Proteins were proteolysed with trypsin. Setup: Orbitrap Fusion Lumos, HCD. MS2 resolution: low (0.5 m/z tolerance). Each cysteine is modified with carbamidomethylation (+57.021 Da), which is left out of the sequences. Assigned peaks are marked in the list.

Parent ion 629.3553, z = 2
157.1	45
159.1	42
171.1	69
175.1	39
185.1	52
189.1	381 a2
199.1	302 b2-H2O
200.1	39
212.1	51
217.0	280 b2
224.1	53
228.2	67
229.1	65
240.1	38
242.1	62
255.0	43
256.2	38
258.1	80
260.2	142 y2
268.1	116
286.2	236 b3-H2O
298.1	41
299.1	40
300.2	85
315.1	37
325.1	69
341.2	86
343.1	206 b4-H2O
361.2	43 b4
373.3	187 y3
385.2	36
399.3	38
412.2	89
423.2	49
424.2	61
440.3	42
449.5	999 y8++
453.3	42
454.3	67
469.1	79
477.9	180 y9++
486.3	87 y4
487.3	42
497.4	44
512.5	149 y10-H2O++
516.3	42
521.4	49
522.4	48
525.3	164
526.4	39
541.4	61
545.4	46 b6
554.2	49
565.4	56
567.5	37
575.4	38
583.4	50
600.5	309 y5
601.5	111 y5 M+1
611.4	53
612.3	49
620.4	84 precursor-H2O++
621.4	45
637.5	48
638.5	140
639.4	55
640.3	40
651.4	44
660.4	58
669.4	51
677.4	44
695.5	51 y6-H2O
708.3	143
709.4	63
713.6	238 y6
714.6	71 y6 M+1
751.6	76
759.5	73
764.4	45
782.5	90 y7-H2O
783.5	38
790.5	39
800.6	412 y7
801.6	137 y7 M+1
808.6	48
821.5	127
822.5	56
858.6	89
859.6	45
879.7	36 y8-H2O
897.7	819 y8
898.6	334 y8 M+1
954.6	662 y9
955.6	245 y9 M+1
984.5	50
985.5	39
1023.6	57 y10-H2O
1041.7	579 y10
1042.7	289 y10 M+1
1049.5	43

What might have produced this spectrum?
DTSGPSINILIK
Estimated confidence: 0.99
Alternatives: -

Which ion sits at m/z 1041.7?
m/z 1041.7 is labelled y10, which refers to the last 10 residues (SGPSINILIK), charge 1+.

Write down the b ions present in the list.
b2, b4 and b6.

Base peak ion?
Identity of m/z 449.5: y8++ - the last 8 residues (PSINILIK), charge 2+.